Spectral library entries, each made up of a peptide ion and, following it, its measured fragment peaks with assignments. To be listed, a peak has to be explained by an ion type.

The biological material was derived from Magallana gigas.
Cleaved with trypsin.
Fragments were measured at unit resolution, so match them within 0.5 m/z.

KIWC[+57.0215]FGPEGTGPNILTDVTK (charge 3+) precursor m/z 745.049
347.34 / 17% (y3), 500.87 / 61% (y9^2 or b8-18^2), 529.45 / 60% (y10^2),
563.30 / 29% (y5), 579.87 / 33% (y11^2 or b10-18^2), 608.48 / 64% (y12^2 or b11-18^2),
617.44 / 41% (b11^2), 676.33 / 100% (y6), 677.38 / 33% (y6+i),
712.47 / 20% (y14-18^2), 713.74 / 30% (b13-18^2), 721.58 / 27% (y14^2),
735.43 / 35% (b5), 779.56 / 50% (b14^2), 789.44 / 26% (y7),
792.45 / 26% (b6), 836.18 / 34% (b15^2), 903.54 / 59% (y8 or y17^2),
1000.41 / 75% (y9 or b8-18), 1018.37 / 47% (b8), 1019.47 / 20% (b8+i),
1057.50 / 40% (y10), 1058.46 / 33% (y10+i), 1233.45 / 18% (b11)
Reliability: 99%

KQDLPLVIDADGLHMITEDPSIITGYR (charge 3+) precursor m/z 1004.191
758.71 / 27% (b14^2), 817.20 / 10% (y14^2), 824.19 / 41% (b15^2),
880.73 / 35% (b16^2 or y24^3), 902.23 / 27% (y16^2), 906.58 / 100% (y8),
922.17 / 10% (b17-18^2), 995.27 / 20% (y18^2), 1021.59 / 14% (y9),
1053.20 / 85% (b19^2), 1109.29 / 27% (y20^2), 1150.65 / 17% (y10),
1151.68 / 12% (y10+i), 1158.74 / 9% (y21^2), 1208.70 / 20% (b11),
1209.65 / 9% (b11+i), 1251.67 / 37% (y11), 1252.67 / 27% (y11+i),
1263.98 / 84% (y23^2), 1364.71 / 24% (y12), 1365.75 / 19% (y12+i),
1378.02 / 26% (y25^2), 1378.83 / 34% (b13), 1379.88 / 11% (b13+i),
1495.82 / 17% (y13), 1496.78 / 11% (y13+i)
Reliability: 99%

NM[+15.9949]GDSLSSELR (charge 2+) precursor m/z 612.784
262.06 / 13% (b2), 434.16 / 9% (b4), 504.20 / 14% (y4),
591.18 / 34% (y5), 592.22 / 10% (y5+i), 603.95 / 100% (precursor-18^2),
704.38 / 14% (y6), 791.35 / 11% (y7), 906.45 / 7% (y8),
963.37 / 39% (y9), 964.43 / 17% (y9+i)
Reliability: 90%